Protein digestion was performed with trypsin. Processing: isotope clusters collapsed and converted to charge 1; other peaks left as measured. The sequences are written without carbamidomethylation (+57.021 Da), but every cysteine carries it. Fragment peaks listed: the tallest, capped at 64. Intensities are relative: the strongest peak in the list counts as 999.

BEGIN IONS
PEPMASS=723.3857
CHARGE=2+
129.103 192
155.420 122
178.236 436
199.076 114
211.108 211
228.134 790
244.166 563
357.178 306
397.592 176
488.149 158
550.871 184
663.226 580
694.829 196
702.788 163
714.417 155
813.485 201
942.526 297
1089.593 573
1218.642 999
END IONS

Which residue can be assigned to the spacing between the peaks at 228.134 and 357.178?
The spacing comes out at 129.044. That corresponds to glutamate (E), residue mass 129.043.

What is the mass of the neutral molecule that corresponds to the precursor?
Neutral mass = 2 × (m/z − 1.00728) = 1444.757 Da.

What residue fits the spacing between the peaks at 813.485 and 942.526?
The gap equals 129.041 and corresponds to glutamate (E), which has a residue mass of 129.043.

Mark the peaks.
y2 +PK: 244.166
y6: 714.417
y7 +V: 813.485
y8 +E: 942.526
y9 +F: 1089.593
y10 +E: 1218.642
b2 +VQ: 228.134
b3 +E: 357.178
y1-H2O: 129.103
b2-NH3: 211.108

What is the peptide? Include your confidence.
VQEFEVENVKPK (prob. 0.99)

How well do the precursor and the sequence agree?
Theoretical m/z = 723.3854, thus error = +0.5 ppm.

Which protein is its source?
MKI67 FHA domain-interacting nucleolar phosphoprotein (LOC113500530, A0A7E5WAD3, Trichoplusia ni), residues 247 to 258.